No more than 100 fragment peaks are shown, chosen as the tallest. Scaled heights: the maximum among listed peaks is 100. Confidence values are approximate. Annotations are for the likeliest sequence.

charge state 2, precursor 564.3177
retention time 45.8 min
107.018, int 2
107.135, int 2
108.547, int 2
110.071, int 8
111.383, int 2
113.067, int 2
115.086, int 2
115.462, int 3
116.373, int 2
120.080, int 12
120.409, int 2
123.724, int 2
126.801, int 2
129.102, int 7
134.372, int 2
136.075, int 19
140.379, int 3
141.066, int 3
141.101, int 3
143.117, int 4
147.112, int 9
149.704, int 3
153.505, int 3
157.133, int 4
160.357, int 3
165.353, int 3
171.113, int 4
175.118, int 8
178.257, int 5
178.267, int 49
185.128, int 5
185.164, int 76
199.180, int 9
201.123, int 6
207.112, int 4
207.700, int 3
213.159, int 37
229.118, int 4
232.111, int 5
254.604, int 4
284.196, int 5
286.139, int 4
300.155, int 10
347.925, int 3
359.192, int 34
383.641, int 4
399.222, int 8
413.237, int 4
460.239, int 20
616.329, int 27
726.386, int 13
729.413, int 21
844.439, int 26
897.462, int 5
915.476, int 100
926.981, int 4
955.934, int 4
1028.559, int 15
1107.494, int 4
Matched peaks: 129.102 = y1-H2O, 143.117 = int. LG-CO, 147.112 = y1, 157.133 = int. LA-CO, 171.113 = int. LG, 185.128 = int. LA, 185.164 = a2, 201.123 = int. VT, 213.159 = b2, 229.118 = int. DL, 284.196 = b3, 286.139 = int. DLG, 300.155 = y6-NH3²⁺, 359.192 = y3, 399.222 = b4, 413.237 = int. LADL, 460.239 = y4, 616.329 = y6, 729.413 = y7, 844.439 = y8, 897.462 = y9-H2O, 915.476 = y9, 1028.559 = y10
Ranking:
1. VLADLGVTPDK (0.99)
Mods: none | Elemental formula: C50H86N12O17 | Mass error: -2.3 ppm | Matched intensity: 68% | Protein: Protein kinase C epsilon type (PRKCE, A0A8I5NUI2) | Position in protein: 302-312 | Precursor neutral mass: 1126.621 Da | Order not shown by the fragments: G6-V7, P9-D10

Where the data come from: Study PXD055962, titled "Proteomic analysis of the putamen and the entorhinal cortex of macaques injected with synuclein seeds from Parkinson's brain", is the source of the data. Baboons were injected in the striatum with small or large alpha-synuclein proteopathic seeds purified from Parkinson's disease brains to study prion-like spreading in primates. Proteomics of the putamen (local) and entorhinal cortex (distant) was performed to assess temporal and spatial responses to seed injection. Sample conditions: organism: Papio (baboon). enzyme=trypsin. Instrument used: Orbitrap Fusion Lumos. Fragmentation used: HCD.